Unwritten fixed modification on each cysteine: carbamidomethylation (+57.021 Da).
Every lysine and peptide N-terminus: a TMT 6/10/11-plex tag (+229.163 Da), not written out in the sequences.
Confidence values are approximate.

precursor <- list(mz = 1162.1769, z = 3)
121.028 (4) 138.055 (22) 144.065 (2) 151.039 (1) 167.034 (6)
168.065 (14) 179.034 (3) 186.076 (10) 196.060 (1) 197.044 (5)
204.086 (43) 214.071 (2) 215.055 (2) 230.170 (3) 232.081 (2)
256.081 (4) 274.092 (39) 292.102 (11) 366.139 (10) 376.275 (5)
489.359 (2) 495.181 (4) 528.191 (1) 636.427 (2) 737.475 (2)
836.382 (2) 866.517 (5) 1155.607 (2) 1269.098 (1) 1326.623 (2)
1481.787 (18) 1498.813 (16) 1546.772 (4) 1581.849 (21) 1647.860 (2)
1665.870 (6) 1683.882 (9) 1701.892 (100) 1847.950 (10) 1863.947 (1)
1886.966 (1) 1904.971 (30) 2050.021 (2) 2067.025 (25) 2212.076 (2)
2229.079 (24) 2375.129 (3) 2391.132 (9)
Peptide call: N[+1985.6982]SSDETFLK
Probability correct: 0.90
Chemical formula: C136[13C]8H232N18[15N]2O77; Error: +0.8 ppm; Share of listed intensity explained: 78%; Cleavages seen: 6 of 8; Species: Homo sapiens; Order not fixed by the main ion series: S2-D4
Matched peaks:
y1 +K 376.275
y2 +L 489.359
y3 +F 636.427
y4 +T 737.475
y5 +E 866.517
y8 +SSD 1155.607
oxonium HexNAc fragment 138.055
oxonium HexNAc fragment 144.065
oxonium HexNAc-2H2O 168.065
oxonium HexNAc-H2O 186.076
oxonium HexNAc 204.086
oxonium NeuAc-H2O 274.092
oxonium NeuAc 292.102
oxonium HexHexNAc 366.139
oxonium Hex2HexNAc 528.191
Y0 1498.813
Y1 1701.892
Y1+Fuc 1847.950
Y2 1904.971
Y3 2067.025
Y4 2229.079
Y5 2391.132
intact tag 230.170

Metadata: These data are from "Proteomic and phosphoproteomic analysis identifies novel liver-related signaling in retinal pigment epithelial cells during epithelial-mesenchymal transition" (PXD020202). Species sampled: Homo sapiens. Sample conditions: strain: hiPSC-derived retinal pigment epithelium (from IMR-90 fibroblast iPSCs); material: cells. Enzyme: trypsin. Instrument | Q Exactive. Multiply charged fragments may be listed at their singly charged m/z, since the data were charge-deconvoluted.